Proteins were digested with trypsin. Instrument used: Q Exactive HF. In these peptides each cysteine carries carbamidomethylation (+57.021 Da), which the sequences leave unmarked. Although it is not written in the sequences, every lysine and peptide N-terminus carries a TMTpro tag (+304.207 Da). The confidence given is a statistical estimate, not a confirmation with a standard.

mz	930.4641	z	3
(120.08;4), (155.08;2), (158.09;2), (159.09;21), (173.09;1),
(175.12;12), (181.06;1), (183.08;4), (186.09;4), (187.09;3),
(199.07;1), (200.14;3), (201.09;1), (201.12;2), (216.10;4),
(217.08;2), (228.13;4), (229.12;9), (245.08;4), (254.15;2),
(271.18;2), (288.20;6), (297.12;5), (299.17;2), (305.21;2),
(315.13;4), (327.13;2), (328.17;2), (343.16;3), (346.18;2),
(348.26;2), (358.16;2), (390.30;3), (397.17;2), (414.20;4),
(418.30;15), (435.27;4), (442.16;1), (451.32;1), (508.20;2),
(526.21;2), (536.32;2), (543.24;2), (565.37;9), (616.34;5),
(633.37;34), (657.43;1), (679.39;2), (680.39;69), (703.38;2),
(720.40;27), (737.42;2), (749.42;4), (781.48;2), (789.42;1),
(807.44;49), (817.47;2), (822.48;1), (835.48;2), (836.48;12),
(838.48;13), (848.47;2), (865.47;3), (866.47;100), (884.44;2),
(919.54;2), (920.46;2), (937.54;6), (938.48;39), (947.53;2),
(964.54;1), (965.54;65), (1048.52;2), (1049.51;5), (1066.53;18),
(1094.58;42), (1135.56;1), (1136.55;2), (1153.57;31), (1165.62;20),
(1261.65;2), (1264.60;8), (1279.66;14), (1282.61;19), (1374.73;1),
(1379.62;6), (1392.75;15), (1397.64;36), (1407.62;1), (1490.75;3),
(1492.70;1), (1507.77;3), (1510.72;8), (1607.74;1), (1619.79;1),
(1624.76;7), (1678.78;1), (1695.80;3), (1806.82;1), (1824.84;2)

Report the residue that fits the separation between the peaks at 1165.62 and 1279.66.
The two peaks differ by 114.04; this matches asparagine (N), residue mass 114.04.

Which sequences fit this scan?
IFDWVEANLDESQMSSPTFLR, secure

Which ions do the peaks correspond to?
120.08 imm(F)
158.09 y1-NH3
159.09 imm(W)
173.09 internal EA-CO
175.12 y1
183.08 internal EA-H2O
186.09 internal AN
199.07 internal ES-H2O
200.14 internal NL-CO
201.09 internal EA
201.12 internal VE-CO
216.10 internal SQ
217.08 internal ES
228.13 internal NL
229.12 internal VE
245.08 internal DE
271.18 y2-NH3
288.20 y2
297.12 internal EAN-H2O
299.17 internal ANL
305.21 whole tag
315.13 internal EAN
328.17 internal PTF-H2O
343.16 internal NLD
346.18 internal PTF
358.16 internal LDE
390.30 a1
414.20 internal VEAN
418.30 b1
435.27 y3
536.32 y4
565.37 b2
616.34 y5-NH3
633.37 y5
680.39 b3
703.38 y6-NH3
720.40 y6
789.42 y7-H2O
807.44 y7
838.48 a4
848.47 b4-H2O
866.47 b4
920.46 y8-H2O
937.54 a5
938.48 y8
947.53 b5-H2O
965.54 b5
1048.52 y9-H2O
1049.51 y9-NH3
1066.53 y9
1094.58 b6
1135.56 y10-H2O
1136.55 y10-NH3
1153.57 y10
1165.62 b7
1261.65 b8-H2O
1264.60 y11-H2O
1279.66 b8
1282.61 y11
1374.73 b9-H2O
1379.62 y12-H2O
1392.75 b9
1397.64 y12
1490.75 b10-NH3
1492.70 y13-H2O
1507.77 b10
1510.72 y13
1607.74 y14-NH3
1619.79 b11-NH3
1624.76 y14
1678.78 y15-NH3
1695.80 y15
1806.82 y16-H2O
1824.84 y16

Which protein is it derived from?
Eukaryotic translation initiation factor 4 gamma, 3 (Eif4g3, A0A8I6A378), residues 1628 to 1648 (shared; other genes: 1).

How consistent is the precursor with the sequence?
Theoretical m/z = 930.4640, thus error = +0.1 ppm.

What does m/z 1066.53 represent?
The ion y9 gives the peak at m/z 1066.53; it corresponds to the last 9 residues (QMSSPTFLR), charge 1+.